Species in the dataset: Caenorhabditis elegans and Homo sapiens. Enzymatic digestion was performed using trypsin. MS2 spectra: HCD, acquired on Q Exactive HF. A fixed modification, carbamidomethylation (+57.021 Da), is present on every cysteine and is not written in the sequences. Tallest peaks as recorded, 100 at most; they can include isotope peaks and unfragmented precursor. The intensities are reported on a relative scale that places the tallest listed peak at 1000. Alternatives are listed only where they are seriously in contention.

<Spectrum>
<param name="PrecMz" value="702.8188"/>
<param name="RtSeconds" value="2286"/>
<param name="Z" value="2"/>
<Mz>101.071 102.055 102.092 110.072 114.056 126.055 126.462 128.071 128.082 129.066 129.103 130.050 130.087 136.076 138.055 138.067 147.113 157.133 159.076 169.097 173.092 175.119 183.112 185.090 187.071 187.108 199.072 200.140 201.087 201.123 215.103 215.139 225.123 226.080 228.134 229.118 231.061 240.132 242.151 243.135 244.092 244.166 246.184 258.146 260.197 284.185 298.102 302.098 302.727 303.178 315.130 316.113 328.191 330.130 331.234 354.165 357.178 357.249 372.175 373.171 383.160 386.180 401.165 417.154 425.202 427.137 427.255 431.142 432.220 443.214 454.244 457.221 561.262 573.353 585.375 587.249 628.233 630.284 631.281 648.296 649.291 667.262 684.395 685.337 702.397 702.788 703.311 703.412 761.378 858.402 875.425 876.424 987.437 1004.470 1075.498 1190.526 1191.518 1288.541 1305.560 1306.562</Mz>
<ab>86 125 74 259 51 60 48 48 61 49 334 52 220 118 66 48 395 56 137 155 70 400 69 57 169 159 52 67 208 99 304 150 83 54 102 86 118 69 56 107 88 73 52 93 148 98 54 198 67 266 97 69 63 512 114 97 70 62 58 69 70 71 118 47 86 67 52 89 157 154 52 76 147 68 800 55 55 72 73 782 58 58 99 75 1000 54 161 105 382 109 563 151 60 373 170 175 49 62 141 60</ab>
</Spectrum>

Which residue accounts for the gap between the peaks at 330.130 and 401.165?
They sit 71.035 apart, and that matches alanine (A) (residue mass 71.037).

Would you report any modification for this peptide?
Negative.

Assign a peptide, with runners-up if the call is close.
VDDAENLSEEQR 0.99

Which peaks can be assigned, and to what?
101.071 [Imm-Q] | 102.055 [Imm-E] | 175.119 [y1] | 187.108 [a2] | 215.103 [b2] | 298.102 [int DAE-H2O] | 302.098 [int DDA] | 303.178 [y2] | 315.130 [int AEN] | 316.113 [int DAE] | 330.130 [b3] | 357.178 [int ENL] | 373.171 [a4] | 383.160 [b4-H2O] | 401.165 [b4] | 431.142 [int DDAE] | 432.220 [y3] | 561.262 [y4] | 587.249 [y10-NH3^2+] | 630.284 [y5-H2O] | 648.296 [y5] | 761.378 [y6] | 858.402 [y7-NH3] | 875.425 [y7] | 876.424 [y7 iso1] | 987.437 [y8-NH3] | 1004.470 [y8] | 1075.498 [y9] | 1190.526 [y10] | 1288.541 [y11-NH3] | 1305.560 [y11] | 1306.562 [y11 iso1]

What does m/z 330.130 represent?
Identity of m/z 330.130: b3 - the first 3 residues (VDD), charge 1+.

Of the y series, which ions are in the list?
y1, y2, y3, y4, y5, y6, y7, y8, y9, y10 and y11.

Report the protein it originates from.
formate--tetrahydrofolate ligase (CELE_K07E3.4, Q21284, Caenorhabditis elegans), residues 207 to 218.

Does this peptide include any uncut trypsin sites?
No missed cleavages.